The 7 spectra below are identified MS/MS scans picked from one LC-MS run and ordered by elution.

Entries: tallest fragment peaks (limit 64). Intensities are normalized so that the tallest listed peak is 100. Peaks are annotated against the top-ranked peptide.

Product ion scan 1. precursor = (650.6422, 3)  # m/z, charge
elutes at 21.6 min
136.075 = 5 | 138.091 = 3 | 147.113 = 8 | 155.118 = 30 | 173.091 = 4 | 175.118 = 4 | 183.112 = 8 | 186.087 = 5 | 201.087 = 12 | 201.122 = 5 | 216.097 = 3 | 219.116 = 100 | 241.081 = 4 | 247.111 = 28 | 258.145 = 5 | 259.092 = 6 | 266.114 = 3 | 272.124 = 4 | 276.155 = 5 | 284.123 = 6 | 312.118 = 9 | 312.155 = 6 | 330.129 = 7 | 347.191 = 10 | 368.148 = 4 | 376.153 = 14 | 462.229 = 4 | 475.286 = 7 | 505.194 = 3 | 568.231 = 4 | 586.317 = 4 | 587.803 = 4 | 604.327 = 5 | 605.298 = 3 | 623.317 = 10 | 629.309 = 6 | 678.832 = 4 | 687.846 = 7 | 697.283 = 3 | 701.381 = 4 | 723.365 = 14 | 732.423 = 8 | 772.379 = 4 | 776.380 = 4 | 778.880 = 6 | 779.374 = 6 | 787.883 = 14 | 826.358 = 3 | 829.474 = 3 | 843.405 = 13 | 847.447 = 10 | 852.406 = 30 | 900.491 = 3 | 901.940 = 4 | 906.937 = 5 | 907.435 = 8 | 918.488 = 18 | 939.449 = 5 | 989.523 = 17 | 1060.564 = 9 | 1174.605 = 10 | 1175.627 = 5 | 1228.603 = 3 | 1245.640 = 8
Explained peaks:
mz,ion
147.113,y1 +K
276.155,y2 +E
347.191,y3 +A
475.286,y4 +K
604.327,y5 +E
732.423,y6 +K
847.447,y7 +D
918.488,y8 +A
989.523,y9 +A
1060.564,y10 +A
1174.605,y11 +N
587.803,y11(2+)
1245.640,y12 +A
623.317,y12(2+)
687.846,y13(2+) +E
723.365,y14(2+) +A
787.883,y15(2+) +E
852.406,y16(2+) +E
901.940,y17(2+) +V
247.111,b2 +M[Oxidation]V
376.153,b3 +E
505.194,b4 +E
258.145,y2-H2O
586.317,y5-H2O
1228.603,y12-NH3
678.832,y13-H2O(2+)
778.880,y15-H2O(2+)
779.374,y15-NH3(2+)
843.405,y16-H2O(2+)
183.112,b2-CH4SO
312.155,b3-CH4SO
826.358,b8-CH4SO
219.116,a2
629.309,p-CH4SO(3+)
173.091,int. EA-CO
186.087,int. AN
201.087,int. EA
241.081,int. EE-H2O
259.092,int. EE
272.124,int. AEA
312.118,int. EEA-H2O
330.129,int. EEA
Proposed peptides:
1) M[Oxidation]VEEAEANAAADKEKAEK: very high
Modifications: oxidation on M1
Share of listed intensity explained: 79%

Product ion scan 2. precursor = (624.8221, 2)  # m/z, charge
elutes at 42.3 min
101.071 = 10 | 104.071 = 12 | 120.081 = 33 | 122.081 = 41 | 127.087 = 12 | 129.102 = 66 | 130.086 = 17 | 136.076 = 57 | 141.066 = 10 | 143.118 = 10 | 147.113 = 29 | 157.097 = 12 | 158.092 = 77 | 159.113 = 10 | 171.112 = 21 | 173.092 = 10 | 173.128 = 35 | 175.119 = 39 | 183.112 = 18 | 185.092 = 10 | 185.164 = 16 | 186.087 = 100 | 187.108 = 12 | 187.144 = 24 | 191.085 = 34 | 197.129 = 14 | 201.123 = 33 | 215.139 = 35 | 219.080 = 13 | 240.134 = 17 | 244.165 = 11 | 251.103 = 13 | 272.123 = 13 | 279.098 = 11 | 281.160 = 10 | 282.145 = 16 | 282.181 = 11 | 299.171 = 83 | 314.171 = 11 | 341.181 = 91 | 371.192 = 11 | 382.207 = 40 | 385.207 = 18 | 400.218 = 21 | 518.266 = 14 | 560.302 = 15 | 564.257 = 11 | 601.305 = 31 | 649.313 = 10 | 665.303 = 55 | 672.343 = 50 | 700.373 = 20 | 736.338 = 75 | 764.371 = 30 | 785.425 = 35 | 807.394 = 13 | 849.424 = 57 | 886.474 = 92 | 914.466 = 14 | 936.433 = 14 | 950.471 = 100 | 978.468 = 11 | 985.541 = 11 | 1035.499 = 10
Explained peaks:
mz,ion
175.119,y1 +R
564.257,y5
665.303,y6 +T
736.338,y7 +A
849.424,y8 +I
950.471,y9 +T
186.087,b2 +NA
299.171,b3 +I
400.218,b4 +T
601.305,y6-CH4SO
672.343,y7-CH4SO
785.425,y8-CH4SO
886.474,y9-CH4SO
281.160,b3-H2O
282.145,b3-NH3
382.207,b4-H2O
158.092,a2
Proposed peptides:
1) NAITIATNM[Oxidation]AGR: very high
Modifications: oxidation on M9
Share of listed intensity explained: 48%

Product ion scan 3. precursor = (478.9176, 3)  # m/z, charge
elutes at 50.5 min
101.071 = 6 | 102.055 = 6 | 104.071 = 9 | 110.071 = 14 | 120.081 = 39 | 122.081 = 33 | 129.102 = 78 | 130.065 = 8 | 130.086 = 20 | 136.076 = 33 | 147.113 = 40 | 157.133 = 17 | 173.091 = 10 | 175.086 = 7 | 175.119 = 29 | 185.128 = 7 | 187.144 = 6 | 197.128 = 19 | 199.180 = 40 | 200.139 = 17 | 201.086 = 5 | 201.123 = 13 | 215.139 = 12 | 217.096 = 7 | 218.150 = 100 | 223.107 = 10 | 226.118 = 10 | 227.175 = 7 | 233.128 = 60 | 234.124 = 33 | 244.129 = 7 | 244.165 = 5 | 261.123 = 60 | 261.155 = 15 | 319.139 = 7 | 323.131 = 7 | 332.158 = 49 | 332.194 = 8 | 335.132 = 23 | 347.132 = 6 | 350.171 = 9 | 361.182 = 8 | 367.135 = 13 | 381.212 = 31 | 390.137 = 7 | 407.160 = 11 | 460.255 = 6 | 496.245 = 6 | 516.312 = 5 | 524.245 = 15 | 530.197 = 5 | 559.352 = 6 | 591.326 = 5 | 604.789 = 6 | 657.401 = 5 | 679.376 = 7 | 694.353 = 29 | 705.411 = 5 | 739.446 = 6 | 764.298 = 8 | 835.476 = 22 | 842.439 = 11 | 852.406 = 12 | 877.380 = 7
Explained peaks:
mz,ion
147.113,y1 +K
261.155,y2 +N
332.194,y3 +A
516.312,y5 +AI
679.376,y6 +Y
842.439,y7 +Y
604.789,y10(2+) +DNH
227.175,b2 +LI
129.102,y1-H2O
130.086,y1-NH3
244.129,y2-NH3
199.180,a2
110.071,imm H
136.076,imm Y
Proposed peptides:
1) LIDNHYYAIANK: very high
Modifications: none
Share of listed intensity explained: 26%

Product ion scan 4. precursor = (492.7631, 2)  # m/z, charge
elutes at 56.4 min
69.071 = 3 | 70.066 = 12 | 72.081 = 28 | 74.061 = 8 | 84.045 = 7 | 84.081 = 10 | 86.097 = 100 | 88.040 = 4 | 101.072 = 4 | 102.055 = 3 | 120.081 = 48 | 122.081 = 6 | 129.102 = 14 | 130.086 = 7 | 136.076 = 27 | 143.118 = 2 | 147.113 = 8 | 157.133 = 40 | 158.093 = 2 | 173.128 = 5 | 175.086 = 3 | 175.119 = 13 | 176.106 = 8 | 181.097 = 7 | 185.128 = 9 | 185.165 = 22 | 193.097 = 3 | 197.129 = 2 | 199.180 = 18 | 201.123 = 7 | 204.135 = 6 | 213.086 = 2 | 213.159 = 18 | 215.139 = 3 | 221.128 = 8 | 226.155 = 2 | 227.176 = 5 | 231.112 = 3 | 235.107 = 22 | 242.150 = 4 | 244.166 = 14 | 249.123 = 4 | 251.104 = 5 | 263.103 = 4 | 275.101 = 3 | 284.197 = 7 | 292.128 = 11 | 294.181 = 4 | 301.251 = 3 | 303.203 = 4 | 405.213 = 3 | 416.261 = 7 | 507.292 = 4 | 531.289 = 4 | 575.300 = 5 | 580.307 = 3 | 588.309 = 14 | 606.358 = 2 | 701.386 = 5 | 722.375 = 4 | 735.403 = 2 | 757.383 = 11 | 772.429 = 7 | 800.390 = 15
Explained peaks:
mz,ion
175.119,y1 +R
580.307,y4 +EYI
800.390,y6 +GY
185.128,b2 +AI
242.150,b3 +G
405.213,b4 +Y
158.093,y1-NH3
157.133,a2
84.045,imm E-H2O
86.097,imm L/I
102.055,imm E
136.076,imm Y
Proposed peptides:
1) AIGYEYIR: high
Modifications: none
Share of listed intensity explained: 35%

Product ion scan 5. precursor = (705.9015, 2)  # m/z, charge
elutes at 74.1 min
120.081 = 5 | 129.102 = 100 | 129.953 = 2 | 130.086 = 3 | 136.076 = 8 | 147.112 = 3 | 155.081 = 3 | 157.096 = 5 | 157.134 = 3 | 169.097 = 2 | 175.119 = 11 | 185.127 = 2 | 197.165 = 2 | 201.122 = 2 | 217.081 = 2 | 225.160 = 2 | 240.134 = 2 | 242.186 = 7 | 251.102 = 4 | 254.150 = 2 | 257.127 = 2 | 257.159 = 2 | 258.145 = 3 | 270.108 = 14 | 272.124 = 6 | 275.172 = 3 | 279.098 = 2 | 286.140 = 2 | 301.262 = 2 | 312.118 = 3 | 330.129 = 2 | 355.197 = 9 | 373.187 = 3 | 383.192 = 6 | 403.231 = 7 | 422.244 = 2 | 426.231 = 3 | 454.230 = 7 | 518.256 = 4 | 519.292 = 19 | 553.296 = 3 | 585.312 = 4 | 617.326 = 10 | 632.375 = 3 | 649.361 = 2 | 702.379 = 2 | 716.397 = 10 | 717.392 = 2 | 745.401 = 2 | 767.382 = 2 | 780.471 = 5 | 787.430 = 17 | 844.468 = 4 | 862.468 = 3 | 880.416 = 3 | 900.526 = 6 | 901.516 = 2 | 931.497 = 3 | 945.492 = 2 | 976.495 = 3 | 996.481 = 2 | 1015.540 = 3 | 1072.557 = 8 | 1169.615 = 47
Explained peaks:
mz,ion
175.119,y1 +R
403.231,y3 +ID
518.256,y4 +D
617.326,y5 +V
716.397,y6 +V
787.430,y7 +A
900.526,y8 +I
1015.540,y9 +D
1072.557,y10 +G
1169.615,y11 +P
585.312,y11(2+)
649.361,y12(2+) +K
242.186,b2 +IK
225.160,b2-NH3
270.108,int. PGD
286.140,int. GDI
383.192,int. PGDI
454.230,int. PGDIA
553.296,int. PGDIAV
Proposed peptides:
1) IKPGDIAVVDIDR: very high
Modifications: none
Share of listed intensity explained: 41%

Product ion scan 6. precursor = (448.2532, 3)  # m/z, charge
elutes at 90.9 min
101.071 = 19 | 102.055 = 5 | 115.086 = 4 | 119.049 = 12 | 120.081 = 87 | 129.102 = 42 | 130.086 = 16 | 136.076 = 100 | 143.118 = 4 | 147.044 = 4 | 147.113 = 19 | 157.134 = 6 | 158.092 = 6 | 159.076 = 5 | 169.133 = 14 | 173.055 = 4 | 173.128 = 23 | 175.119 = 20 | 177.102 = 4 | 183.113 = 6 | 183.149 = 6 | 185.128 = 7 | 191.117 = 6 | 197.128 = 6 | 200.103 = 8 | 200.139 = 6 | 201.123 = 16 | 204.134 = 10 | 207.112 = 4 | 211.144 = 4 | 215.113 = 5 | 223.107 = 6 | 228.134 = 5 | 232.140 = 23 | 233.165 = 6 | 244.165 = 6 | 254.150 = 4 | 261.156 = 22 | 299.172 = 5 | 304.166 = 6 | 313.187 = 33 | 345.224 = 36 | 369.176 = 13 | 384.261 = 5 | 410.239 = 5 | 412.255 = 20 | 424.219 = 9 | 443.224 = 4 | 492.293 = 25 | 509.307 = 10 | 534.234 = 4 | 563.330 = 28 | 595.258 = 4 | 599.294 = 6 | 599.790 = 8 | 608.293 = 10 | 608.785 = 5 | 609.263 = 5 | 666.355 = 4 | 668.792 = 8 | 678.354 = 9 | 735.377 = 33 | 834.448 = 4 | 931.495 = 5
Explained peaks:
mz,ion
175.119,y1 +R
232.140,y2 +G
345.224,y3 +L
492.293,y4 +F
563.330,y5 +A
678.354,y6 +D
735.377,y7 +G
834.448,y8 +V
931.495,y9 +P
185.128,b2 +IA
313.187,b3 +Q
412.255,b4 +V
509.307,b5 +P
158.092,y1-NH3
215.113,y2-NH3
157.134,a2
384.261,a4
169.133,int. VP-CO
173.055,int. GD
197.128,int. VP
200.103,int. AQ
200.139,int. QV-CO
228.134,int. QV
254.150,int. PVG
299.172,int. AQV
369.176,int. PVGD
101.071,imm Q
120.081,imm F
Proposed peptides:
1) IAQVPVGDAFLGR: very high
Modifications: none
Share of listed intensity explained: 52%

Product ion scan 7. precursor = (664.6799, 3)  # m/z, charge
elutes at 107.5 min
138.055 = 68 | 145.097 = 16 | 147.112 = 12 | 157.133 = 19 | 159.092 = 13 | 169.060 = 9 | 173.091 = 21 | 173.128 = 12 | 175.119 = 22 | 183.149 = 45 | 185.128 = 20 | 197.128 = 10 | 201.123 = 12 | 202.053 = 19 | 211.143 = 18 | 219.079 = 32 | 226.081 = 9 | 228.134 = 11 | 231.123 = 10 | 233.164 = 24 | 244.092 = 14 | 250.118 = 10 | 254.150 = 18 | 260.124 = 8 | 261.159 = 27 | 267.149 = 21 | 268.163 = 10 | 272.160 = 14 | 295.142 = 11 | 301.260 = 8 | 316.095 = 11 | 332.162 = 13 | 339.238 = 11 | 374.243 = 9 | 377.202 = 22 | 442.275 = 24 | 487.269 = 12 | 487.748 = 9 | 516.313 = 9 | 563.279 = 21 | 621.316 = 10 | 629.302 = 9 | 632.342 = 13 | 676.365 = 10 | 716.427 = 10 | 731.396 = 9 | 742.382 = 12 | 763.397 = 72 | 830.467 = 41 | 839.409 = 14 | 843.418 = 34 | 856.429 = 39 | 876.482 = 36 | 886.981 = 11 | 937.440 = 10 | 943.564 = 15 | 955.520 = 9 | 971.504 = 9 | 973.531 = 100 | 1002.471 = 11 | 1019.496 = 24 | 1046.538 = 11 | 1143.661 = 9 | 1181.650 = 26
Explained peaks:
mz,ion
147.112,y1 +K
377.202,y3 +TE
563.279,y4 +W
676.365,y5 +L
763.397,y6 +S
876.482,y7 +I
973.531,y8 +P
487.269,y8(2+)
629.302,b5
742.382,b6 +I
856.429,b7 +N
1019.496,b8 +Y
955.520,y8-H2O
839.409,b7-NH3
1002.471,b8-NH3
159.092,imm W
Proposed peptides:
1) KHSEFINYPISLWTEK: very high
Modifications: none
Share of listed intensity explained: 34%

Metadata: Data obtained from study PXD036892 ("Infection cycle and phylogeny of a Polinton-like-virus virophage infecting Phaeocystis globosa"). The study isolates and characterises a virophage (PgVV-14T) that co-infects the alga Phaeocystis globosa together with the giant virus PgV-14T. Proteomics was done on purified viral particles, a virophage-only lysate, and infected versus control cells at early, middle and late infection (4, 6 and 8 h). Viral lysates: SDS lysis, SDS-PAGE and in-gel trypsin digestion, 60 min gradient. Cells: SDS lysis, bead beating and sonication, S-Trap in-solution trypsin digestion, 120 min gradient. Nano-LC-MS/MS on Q Exactive Plus or HF, positive mode, data-dependent HCD. The sample: method: Q Exactive HF. Digestion enzyme: trypsin. MS2 fragmentation method: HCD.